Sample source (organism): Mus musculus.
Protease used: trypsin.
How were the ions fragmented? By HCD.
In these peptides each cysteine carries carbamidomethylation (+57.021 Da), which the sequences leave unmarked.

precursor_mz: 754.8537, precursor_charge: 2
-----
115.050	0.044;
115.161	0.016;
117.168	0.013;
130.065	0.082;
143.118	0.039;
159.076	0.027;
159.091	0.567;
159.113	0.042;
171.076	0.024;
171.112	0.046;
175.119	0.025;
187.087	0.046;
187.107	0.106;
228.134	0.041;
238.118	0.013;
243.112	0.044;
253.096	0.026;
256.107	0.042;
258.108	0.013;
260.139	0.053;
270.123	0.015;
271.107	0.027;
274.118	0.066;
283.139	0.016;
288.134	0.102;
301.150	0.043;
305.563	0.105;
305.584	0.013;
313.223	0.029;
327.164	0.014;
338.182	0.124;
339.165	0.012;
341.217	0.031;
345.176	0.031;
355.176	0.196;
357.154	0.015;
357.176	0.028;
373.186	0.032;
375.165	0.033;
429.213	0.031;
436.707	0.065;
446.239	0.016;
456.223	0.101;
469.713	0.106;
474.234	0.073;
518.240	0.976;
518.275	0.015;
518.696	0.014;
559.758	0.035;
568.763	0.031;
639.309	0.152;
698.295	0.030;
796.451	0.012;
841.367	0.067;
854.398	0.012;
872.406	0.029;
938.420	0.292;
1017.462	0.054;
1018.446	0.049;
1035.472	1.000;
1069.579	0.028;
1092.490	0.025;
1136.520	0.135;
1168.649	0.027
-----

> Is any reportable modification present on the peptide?
No modification to report.

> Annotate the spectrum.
[(338.182, "y2 +RY"), (639.309, "y5 +SVD"), (841.367, "y7 +SD"), (938.420, "y8 +P"), (469.713, "y8++"), (1035.472, "y9 +P"), (518.240, "y9++"), (1136.520, "y10 +T"), (568.763, "y10++"), (187.107, "b2 +VS"), (373.186, "b3 +W"), (474.234, "b4 +T"), (1017.462, "y9-H2O"), (1018.446, "y9-NH3"), (559.758, "y10-H2O++"), (355.176, "b3-H2O"), (456.223, "b4-H2O"), (159.113, "a2"), (446.239, "a4"), (256.107, "internal SW-H2O"), (260.139, "internal WT-CO"), (270.123, "internal WT-H2O"), (274.118, "internal SW"), (288.134, "internal WT"), (357.154, "internal SWT-H2O"), (375.165, "internal SWT"), (159.091, "imm. W")]

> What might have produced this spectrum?
- VSWTPPSDSVDRY: firm